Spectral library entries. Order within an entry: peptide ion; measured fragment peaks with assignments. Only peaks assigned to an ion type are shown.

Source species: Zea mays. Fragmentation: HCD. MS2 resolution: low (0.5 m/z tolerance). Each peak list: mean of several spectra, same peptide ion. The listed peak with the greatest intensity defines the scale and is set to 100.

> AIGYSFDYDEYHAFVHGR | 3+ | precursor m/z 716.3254
185.2 <77>(b2 or y3++) 369.3 <56>(y3) 558.5 <19>(y9++) 615.5 <69>(y5)
686.5 <100>(y6) 697.5 <54>(y11++) 823.5 <94>(y7) 824.5 <30>(y7 iso1)
1115.6 <33>(y9) 1230.7 <39>(y10) 1508.8 <21>(y12)
ID confidence: 99%

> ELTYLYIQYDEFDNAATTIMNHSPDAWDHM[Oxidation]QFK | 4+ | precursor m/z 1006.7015
136.0 <100>(Imm-Y) 215.2 <40>(a2) 225.2 <27>(b2-H2O) 243.2 <29>(b2)
326.2 <52>(b3-H2O) 344.3 <23>(b3) 489.3 <64>(b4-H2O) 507.3 <23>(b4)
569.3 <18>(y4) 602.4 <53>(b5-H2O) 603.4 <20>(b5-H2O iso1) 620.5 <27>(b5)
706.5 <44>(y5) 765.5 <43>(b6-H2O) 783.5 <24>(b6) 880.7 <27>(y14++)
896.5 <19>(b7) 987.7 <31>(y16++) 1037.9 <69>(y17++) 1064.8 <20>(y18-H2O++)
1073.8 <86>(y18++) 1078.6 <31>(y8) 1109.2 <35>(y19++) 1166.0 <43>(y20++)
1223.9 <41>(y21++) 1290.6 <44>(y10) 1291.6 <22>(y10 iso1) 1297.0 <21>(y22++)
1361.8 <22>(y23++) 1377.7 <26>(y11) 1378.7 <20>(y11 iso1) 1419.4 <35>(y24++)
1501.0 <35>(y25++)
ID confidence: 99%

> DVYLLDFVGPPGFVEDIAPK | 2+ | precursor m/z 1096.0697
136.0 <44>(Imm-Y) 147.2 <13>(y1) 187.2 <13>(a2) 215.1 <21>(b2)
244.1 <31>(y2) 315.2 <14>(y3) 378.2 <72>(b3) 379.2 <13>(b3 iso1)
491.3 <36>(b4) 492.3 <14>(b4 iso1) 543.4 <16>(y5) 604.4 <21>(b5)
672.4 <10>(y6) 719.4 <17>(b6) 753.5 <15>(y7-H2O) 866.5 <16>(b7)
867.5 <10>(b7 iso1) 965.6 <12>(b8) 975.6 <11>(y9) 1072.6 <16>(y10)
1169.7 <86>(y11) 1170.7 <51>(y11 iso1) 1226.7 <100>(y12) 1227.7 <58>(y12 iso1)
1325.9 <18>(y13) 1326.9 <14>(y13 iso1)
ID confidence: 99%

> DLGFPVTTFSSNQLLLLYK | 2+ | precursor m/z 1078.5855
136.0 <9>(Imm-Y) 147.1 <16>(y1) 201.2 <63>(a2) 212.2 <10>(b2-NH3)
229.2 <66>(b2) 286.2 <100>(b3) 310.3 <31>(y2) 405.3 <16>(a4 or y3-H2O)
423.3 <27>(y3) 433.4 <11>(b4) 502.3 <12>(a5) 518.4 <8>(y4-H2O)
530.3 <11>(b5) 536.5 <27>(y4) 649.5 <17>(y5) 762.6 <12>(y6)
862.8 <16>(y15++) 1004.7 <11>(y8) 1005.7 <8>(y8 iso1) 1091.8 <18>(y9)
1092.7 <9>(y9 iso1) 1178.8 <34>(y10) 1179.8 <22>(y10 iso1) 1325.9 <25>(y11)
1326.9 <21>(y11 iso1) 1426.9 <24>(y12) 1427.9 <18>(y12 iso1) 1527.9 <32>(y13)
1529.0 <26>(y13 iso1) 1603.0 <8>(b15-H2O) 1724.1 <26>(y15)
ID confidence: 99%